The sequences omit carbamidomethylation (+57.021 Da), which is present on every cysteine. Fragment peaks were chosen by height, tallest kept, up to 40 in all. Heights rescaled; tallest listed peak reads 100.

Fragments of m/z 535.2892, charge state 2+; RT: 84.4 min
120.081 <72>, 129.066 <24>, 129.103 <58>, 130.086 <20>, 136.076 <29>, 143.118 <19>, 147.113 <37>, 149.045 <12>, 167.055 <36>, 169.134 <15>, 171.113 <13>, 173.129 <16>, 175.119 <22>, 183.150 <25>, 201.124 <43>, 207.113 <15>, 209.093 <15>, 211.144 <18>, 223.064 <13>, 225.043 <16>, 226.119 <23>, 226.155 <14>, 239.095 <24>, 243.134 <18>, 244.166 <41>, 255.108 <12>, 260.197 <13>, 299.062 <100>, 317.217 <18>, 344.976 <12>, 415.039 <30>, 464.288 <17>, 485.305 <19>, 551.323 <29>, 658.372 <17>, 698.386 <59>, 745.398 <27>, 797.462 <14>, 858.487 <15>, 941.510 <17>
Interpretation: GAGSVFSFGLK
Match confidence: secure
Chemical formula: C50H76N12O14
Precursor error: +3.2 ppm
Share of listed intensity explained: 38%
Backbone bonds with an ion: 8 of 10
Assignments: 120.081 [F immonium], 129.066 [b(2)], 129.103 [y(1)-H2O], 130.086 [y(1)-NH3], 147.113 [y(1)], 255.108 [b(4)-H2O], 260.197 [y(2)], 317.217 [y(3)], 464.288 [y(4)], 551.323 [y(5)], 698.386 [y(6)], 797.462 [y(7)], 941.510 [y(9)]

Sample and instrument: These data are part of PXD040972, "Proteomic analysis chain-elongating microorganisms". Enzyme used for proteolysis: trypsin. Mass spectrometer Q Exactive, fragmentation HCD.